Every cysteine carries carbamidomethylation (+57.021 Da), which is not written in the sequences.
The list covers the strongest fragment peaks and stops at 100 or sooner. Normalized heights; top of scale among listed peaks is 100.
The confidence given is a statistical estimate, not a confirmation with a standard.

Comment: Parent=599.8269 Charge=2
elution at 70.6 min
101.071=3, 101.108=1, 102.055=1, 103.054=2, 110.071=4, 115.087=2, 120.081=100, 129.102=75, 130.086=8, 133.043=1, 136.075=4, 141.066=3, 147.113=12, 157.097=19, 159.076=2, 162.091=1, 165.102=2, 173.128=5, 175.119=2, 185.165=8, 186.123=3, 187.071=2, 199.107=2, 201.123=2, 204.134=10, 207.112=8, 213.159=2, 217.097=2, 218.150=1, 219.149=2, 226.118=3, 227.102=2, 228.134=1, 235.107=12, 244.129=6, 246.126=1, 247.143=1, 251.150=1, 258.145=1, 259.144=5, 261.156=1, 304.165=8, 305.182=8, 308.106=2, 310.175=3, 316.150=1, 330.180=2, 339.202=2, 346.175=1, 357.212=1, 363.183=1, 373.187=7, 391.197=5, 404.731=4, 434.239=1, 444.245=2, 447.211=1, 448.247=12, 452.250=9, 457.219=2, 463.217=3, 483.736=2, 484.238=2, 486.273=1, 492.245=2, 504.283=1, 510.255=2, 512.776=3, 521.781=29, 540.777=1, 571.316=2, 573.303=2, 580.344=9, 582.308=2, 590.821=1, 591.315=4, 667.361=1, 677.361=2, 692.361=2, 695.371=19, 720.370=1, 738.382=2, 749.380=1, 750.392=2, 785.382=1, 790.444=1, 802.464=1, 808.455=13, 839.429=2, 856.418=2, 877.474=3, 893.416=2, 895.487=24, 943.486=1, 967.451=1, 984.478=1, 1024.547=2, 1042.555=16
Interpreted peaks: y(1) at 147.113 | y(2) at 204.134 | y(3) at 305.182 | y(4) at 452.250 | y(5) at 580.344 | y(6) at 695.371 | y(7) at 808.455 | y(7)(2+) at 404.731 | y(8) at 895.487 | y(8)(2+) at 448.247 | y(9) at 1042.555 | y(9)(2+) at 521.781 | y(10)(2+) at 571.316 | b(2) at 157.097 | b(3) at 304.165 | b(4) at 391.197 | b(5) at 504.283 | y(1)-NH3 at 130.086 | y(2)-H2O at 186.123 | y(4)-H2O at 434.239 | y(6)-H2O at 677.361 | y(7)-H2O at 790.444 | y(8)-H2O at 877.474 | y(9)-H2O at 1024.547 | y(9)-H2O(2+) at 512.776 | b(4)-H2O at 373.187 | b(5)-H2O at 486.273 | a(2) at 129.102 | precursor-H2O(2+) at 590.821 | precursor-NH3(2+) at 591.315 | int. TG-H2O at 141.066 | int. TG at 159.076 | int. SI-CO at 173.128 | int. SI at 201.123 | int. FS-CO at 207.112 | int. FS-H2O at 217.097 | int. VF-CO at 219.149 | int. FS at 235.107 | int. DK at 244.129 | int. VF at 247.143 | int. SID at 316.150 | int. IDK at 357.212 | int. SIDK at 444.245 | int. FSID at 463.217 | int. DKFT at 492.245 | imm. K at 101.108 | imm. F at 120.081
Leading candidate: GVFSIDKFTGK
How sure: 99%
Competing matches: none
Modified residues: none | Chemical formula: C56H87N13O16 | Mass error: -0.1 ppm | Protein's organism: Homo sapiens

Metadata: This sample is of Homo sapiens origin. Digest: trypsin. The fragments were produced by HCD.